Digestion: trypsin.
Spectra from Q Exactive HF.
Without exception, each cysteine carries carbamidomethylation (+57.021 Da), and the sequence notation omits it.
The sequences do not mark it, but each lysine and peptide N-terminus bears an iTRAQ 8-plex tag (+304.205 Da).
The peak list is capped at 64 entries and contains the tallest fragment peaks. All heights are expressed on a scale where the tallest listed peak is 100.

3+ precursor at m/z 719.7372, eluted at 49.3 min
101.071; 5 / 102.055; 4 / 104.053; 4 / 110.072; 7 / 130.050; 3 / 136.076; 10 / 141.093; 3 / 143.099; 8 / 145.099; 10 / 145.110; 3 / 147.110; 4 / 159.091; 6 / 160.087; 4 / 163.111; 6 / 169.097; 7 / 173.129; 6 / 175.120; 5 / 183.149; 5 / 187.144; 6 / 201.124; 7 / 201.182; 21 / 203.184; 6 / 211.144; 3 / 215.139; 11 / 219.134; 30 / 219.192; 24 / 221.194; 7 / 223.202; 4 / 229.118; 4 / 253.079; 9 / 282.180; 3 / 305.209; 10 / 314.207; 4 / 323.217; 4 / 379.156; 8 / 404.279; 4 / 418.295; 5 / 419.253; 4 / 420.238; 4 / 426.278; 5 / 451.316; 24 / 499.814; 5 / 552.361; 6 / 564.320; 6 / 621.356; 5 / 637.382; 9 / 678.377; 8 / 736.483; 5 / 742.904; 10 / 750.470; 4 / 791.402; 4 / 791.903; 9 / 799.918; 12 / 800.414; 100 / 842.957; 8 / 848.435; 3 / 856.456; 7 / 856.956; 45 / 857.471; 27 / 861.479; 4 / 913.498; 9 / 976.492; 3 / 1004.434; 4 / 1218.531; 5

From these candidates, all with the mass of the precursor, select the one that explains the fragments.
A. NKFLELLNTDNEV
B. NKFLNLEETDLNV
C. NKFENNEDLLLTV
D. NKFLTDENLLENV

(C)
In terms of matched b and y ions, the counts are 3 for A, 3 for B, 10 for C and 3 for D.

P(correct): 99%
Assigned peaks:
  219.134 y2
  419.253 b1
  426.278 b2^2+
  499.814 b3^2+
  621.356 b5^2+
  678.377 b6^2+
  742.904 b7^2+
  800.414 b8^2+
  856.956 b9^2+
  913.498 b10^2+
  201.124 y2-18
  314.207 y3-18
  791.402 b8-18^2+
  791.903 b8-17^2+
  848.435 b9-17^2+
  187.144 int. LT-28
  215.139 int. LT
  229.118 int. DL
  102.055 imm. E